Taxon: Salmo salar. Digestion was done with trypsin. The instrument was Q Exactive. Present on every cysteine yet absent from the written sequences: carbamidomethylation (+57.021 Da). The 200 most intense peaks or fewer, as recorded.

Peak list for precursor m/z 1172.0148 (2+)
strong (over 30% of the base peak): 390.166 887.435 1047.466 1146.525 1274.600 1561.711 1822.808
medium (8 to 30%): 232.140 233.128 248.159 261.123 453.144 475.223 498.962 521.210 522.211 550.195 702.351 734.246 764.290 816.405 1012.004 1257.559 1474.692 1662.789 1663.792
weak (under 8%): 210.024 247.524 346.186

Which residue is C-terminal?
The residue is arginine (R).

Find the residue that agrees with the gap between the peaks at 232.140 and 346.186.
With a residue mass of 114.043, asparagine (N) matches the gap of 114.046.

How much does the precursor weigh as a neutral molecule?
The value is 2342.015 Da, the product of (m/z − 1.00728) and 2.

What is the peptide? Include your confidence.
MPYECTSSLQVCANNLENGR (prob. 99%)

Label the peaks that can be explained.
232.14 [y2], 233.13 [int PY-CO], 261.12 [int PY], 346.19 [y3], 390.17 [int PYE], 453.14 [int YEC], 475.22 [y4], 521.21 [b4], 550.20 [int PYEC], 702.35 [y6], 816.41 [y7], 887.44 [y8], 1047.47 [y9], 1146.53 [y10], 1257.56 [y11-NH3], 1274.60 [y11], 1474.69 [y13], 1561.71 [y14], 1662.79 [y15], 1663.79 [y15 M+1], 1822.81 [y16]

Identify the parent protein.
Complement component C7 (CO7, B5X0R1), residues 718 to 737.

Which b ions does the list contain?
b4.

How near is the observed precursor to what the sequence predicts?
The calculated m/z equals 1172.0118; accordingly, the error equals +2.6 ppm.

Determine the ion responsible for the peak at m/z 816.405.
Peak m/z 816.405 -> y7: the last 7 residues (NNLENGR), charge 1+.